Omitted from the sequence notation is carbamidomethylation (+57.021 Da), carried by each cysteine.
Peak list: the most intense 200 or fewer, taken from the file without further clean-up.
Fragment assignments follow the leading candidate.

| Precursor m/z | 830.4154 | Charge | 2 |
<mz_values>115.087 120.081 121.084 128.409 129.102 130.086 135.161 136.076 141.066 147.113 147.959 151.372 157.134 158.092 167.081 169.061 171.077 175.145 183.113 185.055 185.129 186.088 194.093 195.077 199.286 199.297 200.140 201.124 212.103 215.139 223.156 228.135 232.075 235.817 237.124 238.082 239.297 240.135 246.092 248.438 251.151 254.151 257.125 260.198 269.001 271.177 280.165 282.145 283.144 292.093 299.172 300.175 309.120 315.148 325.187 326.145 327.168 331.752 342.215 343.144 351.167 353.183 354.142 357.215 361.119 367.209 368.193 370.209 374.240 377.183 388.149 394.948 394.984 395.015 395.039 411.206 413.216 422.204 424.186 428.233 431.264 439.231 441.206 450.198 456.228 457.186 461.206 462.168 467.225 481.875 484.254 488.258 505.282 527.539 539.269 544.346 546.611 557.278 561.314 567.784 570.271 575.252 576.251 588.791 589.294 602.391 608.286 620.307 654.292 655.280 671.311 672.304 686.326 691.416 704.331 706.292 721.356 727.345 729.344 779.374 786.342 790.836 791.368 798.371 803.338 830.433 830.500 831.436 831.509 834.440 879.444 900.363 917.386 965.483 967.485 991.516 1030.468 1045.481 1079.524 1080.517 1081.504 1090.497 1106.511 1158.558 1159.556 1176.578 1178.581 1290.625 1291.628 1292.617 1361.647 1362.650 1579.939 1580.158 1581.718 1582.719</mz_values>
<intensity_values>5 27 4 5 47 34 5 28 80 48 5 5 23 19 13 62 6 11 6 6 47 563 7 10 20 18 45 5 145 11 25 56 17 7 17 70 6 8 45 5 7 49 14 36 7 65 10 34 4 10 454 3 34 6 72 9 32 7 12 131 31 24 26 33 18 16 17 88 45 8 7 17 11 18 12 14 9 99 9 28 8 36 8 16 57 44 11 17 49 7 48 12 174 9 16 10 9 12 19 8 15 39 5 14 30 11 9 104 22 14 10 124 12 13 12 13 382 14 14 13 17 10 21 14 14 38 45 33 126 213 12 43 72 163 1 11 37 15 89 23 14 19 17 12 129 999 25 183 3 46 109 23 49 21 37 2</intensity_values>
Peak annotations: y1 +K (147.113), y2 +L (260.198), y3 +N (374.240), y4 +M (505.282), y5 +D (620.307), y6 +T (721.356), y7 +I (834.440), y8 +M (965.483), y9 +N (1079.524), y10 +P (1176.578), y10²⁺ (588.791), y11 +N (1290.625), y12 +A (1361.647), b2 +AN (186.088), b3 +L (299.172), b4 +A (370.209), b5 +N (484.254), y1-H2O (129.102), y1-NH3 (130.086), y3-NH3 (357.215), y4-NH3 (488.258), y6-NH3 (704.331), y10-H2O (1158.558), y10-NH3 (1159.556), b2-NH3 (169.061), b3-NH3 (282.145), b4-NH3 (353.183), b5-NH3 (467.225), a2 (158.092), a3 (271.177), a4 (342.215), int(LA-CO) (157.134), int(LA) (185.129), int(NL-CO) (200.140), int(NP) (212.103), int(IT) (215.139), int(NL) (228.135), int(NM) (246.092), int(NPN) (326.145), int(PNM) (343.144), int(DMN) (361.119), int(NLAN) (413.216), int(PNMI) (456.228), int(NPNM) (457.186), int(MITD) (461.206), int(TDMN) (462.168), int(PNMIT) (557.278), int(PNMITD) (672.304), b3 M+1 (300.175), y11 M+1 (1291.628), y12 M+1 (1362.650)
Peptide: ANLANPNMITDMNLK
Match confidence: 0.99
Molecular formula: C69H118N20O23S2 | Calculated mass: 1658.8120 Da | Error: +2.5 ppm | Matched intensity: 70% | Protein: DNA ligase (ligA, A0A0B7GSA1) | Position in protein: 336-350 | Neutral mass: 1658.816 Da

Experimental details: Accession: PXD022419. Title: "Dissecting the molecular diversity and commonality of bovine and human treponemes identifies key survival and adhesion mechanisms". Conditions of this sample: organism: Treponema phagedenis; material: cell pellet. Protease used: trypsin. The measurements were made on Q Exactive.